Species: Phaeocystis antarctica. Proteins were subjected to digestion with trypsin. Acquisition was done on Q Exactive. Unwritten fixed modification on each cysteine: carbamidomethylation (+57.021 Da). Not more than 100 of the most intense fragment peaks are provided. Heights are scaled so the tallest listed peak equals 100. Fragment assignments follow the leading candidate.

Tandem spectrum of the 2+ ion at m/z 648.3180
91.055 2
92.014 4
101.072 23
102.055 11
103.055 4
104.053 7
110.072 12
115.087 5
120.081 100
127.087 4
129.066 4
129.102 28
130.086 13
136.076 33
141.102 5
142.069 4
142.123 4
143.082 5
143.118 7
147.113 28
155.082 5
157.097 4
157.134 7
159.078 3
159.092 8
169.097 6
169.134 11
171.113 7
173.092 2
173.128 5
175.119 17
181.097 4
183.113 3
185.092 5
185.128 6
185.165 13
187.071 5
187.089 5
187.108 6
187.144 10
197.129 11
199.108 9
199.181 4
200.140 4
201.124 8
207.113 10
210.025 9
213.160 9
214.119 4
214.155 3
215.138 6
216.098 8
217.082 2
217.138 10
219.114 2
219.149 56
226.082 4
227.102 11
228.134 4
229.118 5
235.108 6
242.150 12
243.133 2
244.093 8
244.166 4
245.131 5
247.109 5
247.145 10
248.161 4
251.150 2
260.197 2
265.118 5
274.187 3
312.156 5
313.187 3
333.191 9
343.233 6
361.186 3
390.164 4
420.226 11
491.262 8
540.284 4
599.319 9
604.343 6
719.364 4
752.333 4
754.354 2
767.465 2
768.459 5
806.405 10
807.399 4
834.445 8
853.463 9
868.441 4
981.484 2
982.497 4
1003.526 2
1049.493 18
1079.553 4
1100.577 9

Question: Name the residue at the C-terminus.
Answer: The residue is lysine (K).

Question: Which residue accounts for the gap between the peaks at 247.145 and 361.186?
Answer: The distance between the peaks is 114.041, which fits the residue mass of asparagine (N), 114.043.

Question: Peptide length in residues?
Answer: 11 residues.

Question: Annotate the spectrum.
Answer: 147.113 -> y1 +K, 333.191 -> y2 +W, 420.226 -> y3 +S, 491.262 -> y4 +A, 604.343 -> y5 +L, 719.364 -> y6 +D, 806.405 -> y7 +S, 1049.493 -> y9 +NE, 247.145 -> b2 +FV, 361.186 -> b3 +N, 129.102 -> y1-18, 130.086 -> y1-17, 219.149 -> a2, 102.055 -> E immonium, 120.081 -> F immonium, 159.092 -> W immonium

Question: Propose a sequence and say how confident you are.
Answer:
* FVNESDLASWK	0.99

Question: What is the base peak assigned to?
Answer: m/z: 120.081 | Ion: F immonium | Description: the immonium ion of phenylalanine

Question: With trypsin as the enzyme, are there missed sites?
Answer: Missed cleavages: none.

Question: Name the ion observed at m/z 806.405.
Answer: Peak m/z 806.405 -> y7: the last 7 residues (SDLASWK), charge 1+.